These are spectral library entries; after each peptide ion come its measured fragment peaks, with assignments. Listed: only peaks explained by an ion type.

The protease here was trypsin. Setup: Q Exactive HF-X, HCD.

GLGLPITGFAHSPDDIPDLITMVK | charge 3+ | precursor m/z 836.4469
  (183.149,24%) <internal LP-CO>
  (211.145,10%) <internal LP>
  (213.087,8%) <internal PD>
  (228.134,100%) <b3>
  (246.180,7%) <y2>
  (284.197,9%) <internal LGL>
  (313.223,55%) <a4>
  (326.171,7%) <internal DIP>
  (341.220,16%) <b4>
  (458.762,10%) <y8++>
  (478.270,19%) <y4>
  (704.438,9%) <y6>
  (790.893,6%) <y14++>
  (916.518,35%) <y8>
  (970.472,7%) <y18-NH3++>
  (978.993,15%) <y18++>
  (1029.614,10%) <y9>
  (1035.519,7%) <y19++>
  (1075.055,10%) <y20-H2O++>
  (1075.554,17%) <y20-NH3++>
  (1084.059,73%) <y20++>
  (1356.705,27%) <y12>
  (1443.735,14%) <y13>
Confidence in the match: 0.99

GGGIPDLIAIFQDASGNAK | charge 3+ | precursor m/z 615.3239
  (129.103,43%) <y1-H2O>
  (130.086,18%) <y1-NH3>
  (147.113,19%) <y1>
  (172.072,30%) <b3>
  (201.124,16%) <y2-NH3>
  (228.135,17%) <internal GGI>
  (243.110,20%) <internal GNA>
  (257.160,94%) <a4>
  (285.157,34%) <b4>
  (298.213,14%) <internal LIA>
  (326.170,100%) <internal IPD>
  (386.682,14%) <y8-H2O++>
  (389.216,32%) <y4>
  (439.254,26%) <internal IPDL>
  (459.222,15%) <y5-NH3>
  (476.247,48%) <y5>
  (510.292,67%) <internal PDLIA>
  (547.282,50%) <y6>
  (610.318,14%) <b7>
  (623.376,19%) <internal PDLIAI>
  (662.308,91%) <y7>
  (773.338,35%) <y8-NH3>
  (790.372,46%) <y8>
  (794.437,15%) <b9>
  (937.430,69%) <y9>
  (1050.524,31%) <y10>
  (1121.546,34%) <y11>
Confidence in the match: 0.99